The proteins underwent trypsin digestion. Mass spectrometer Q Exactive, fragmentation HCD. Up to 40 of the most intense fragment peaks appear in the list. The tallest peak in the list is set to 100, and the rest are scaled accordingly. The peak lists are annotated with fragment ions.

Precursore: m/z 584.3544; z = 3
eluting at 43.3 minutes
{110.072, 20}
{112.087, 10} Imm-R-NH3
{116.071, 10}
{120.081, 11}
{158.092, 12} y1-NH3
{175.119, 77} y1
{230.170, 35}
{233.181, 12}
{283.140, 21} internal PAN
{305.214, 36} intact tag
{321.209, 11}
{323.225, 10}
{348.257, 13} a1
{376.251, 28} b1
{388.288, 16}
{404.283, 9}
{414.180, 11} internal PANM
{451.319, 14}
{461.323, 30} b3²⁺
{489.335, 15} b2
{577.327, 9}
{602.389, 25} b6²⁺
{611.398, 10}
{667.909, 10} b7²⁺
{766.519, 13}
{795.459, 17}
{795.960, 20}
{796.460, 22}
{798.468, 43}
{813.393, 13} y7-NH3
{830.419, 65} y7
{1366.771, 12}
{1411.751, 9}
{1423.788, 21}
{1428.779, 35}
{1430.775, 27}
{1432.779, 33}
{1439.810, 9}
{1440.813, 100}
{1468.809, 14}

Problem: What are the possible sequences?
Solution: (+304.21)-ALK(+304.21)PANMLER
Estimated confidence: 99%
Also possible: n/a

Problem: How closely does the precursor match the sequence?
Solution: m/z calculated: 584.3546. Resulting error: -0.4 ppm.

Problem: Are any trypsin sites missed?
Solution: There are none.